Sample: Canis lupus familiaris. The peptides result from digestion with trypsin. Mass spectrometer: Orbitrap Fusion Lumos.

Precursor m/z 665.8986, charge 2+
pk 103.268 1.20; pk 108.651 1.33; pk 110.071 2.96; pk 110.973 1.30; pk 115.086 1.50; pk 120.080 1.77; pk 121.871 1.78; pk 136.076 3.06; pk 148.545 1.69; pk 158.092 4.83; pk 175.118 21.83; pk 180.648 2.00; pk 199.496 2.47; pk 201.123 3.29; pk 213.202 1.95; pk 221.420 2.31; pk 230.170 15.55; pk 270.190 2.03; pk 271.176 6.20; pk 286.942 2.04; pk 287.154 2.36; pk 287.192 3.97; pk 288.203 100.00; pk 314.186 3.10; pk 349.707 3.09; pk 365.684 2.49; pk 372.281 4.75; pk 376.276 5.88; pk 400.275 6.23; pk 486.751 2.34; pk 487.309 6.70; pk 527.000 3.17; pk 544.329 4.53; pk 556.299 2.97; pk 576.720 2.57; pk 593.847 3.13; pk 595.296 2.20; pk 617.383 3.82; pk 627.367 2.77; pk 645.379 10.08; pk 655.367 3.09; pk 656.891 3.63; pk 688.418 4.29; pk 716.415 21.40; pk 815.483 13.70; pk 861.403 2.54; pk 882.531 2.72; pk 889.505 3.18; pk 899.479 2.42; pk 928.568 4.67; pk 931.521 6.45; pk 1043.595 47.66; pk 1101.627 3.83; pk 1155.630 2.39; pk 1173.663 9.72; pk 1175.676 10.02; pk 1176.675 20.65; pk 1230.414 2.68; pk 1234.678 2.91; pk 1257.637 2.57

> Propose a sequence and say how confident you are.
(tmt)-GLSGTAVLDLR (very strong)

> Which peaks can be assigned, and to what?
| m/z | ion |
|---|---|
| 158.092 | y1-NH3 |
| 175.118 | y1 |
| 201.123 | internal LS |
| 230.170 | cleaved tag |
| 271.176 | y2-NH3 |
| 287.192 | b1 |
| 288.203 | y2 |
| 372.281 | a2 |
| 400.275 | b2 |
| 487.309 | b3 |
| 544.329 | b4 |
| 617.383 | a5 |
| 627.367 | b5-H2O |
| 645.379 | b5 |
| 656.891 | precursor-H2O++ |
| 688.418 | a6 |
| 716.415 | b6 |
| 815.483 | b7 |
| 928.568 | b8 |
| 931.521 | y9 |
| 1043.595 | b9 |

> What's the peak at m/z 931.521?
For m/z 931.521, the assignment is y9: the last 9 residues (SGTAVLDLR), charge 1+.

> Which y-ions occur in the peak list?
y1, y2 and y9.

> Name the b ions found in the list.
b1, b2, b3, b4, b5, b6, b7, b8 and b9.

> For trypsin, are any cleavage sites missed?
None present.